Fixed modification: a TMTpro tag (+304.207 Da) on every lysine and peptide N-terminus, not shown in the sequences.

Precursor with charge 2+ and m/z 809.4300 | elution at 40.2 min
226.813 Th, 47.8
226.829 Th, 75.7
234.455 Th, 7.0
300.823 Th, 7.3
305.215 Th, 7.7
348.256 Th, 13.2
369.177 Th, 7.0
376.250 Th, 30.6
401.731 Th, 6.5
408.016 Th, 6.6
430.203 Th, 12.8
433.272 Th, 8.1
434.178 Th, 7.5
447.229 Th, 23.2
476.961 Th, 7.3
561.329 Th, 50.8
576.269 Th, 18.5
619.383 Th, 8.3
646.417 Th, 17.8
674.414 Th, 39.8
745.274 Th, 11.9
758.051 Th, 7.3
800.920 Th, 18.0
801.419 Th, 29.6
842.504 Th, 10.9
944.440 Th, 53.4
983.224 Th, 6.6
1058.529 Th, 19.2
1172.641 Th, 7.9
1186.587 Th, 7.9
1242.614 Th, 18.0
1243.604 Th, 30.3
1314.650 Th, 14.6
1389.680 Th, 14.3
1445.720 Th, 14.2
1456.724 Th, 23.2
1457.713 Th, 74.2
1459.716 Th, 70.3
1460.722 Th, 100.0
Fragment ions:
* 305.215 = cleaved tag
* 348.256 = a1
* 369.177 = int(PAAE)
* 376.250 = b1
* 430.203 = y4-NH3
* 433.272 = b2
* 447.229 = y4
* 561.329 = b3
* 576.269 = y5
* 646.417 = a4
* 674.414 = b4
* 800.920 = prec-NH3 2+
* 801.419 = prec-NH3 2+ isotope
* 842.504 = b6
* 944.440 = y9
* 1242.614 = y12
Peptide: AGQLPAAEENGTR
P(correct): 99%
Mods: only the fixed ones; Molecular formula: C61[13C]7H113N19[15N]2O24; Monoisotopic mass: 1616.8443 Da; Mass error: +0.7 ppm; Species: Bdellovibrio bacteriovorus; Measured neutral mass: 1616.845 Da

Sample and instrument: The sample was prepared from Bdellovibrio bacteriovorus HD100. Recorded for this sample: strain: HD100 and K-12 MG1655; material: cell pellet; genotype: wild type; medium: Ca/HEPES buffer. Proteins were digested with trypsin. The data come from Orbitrap Fusion Lumos.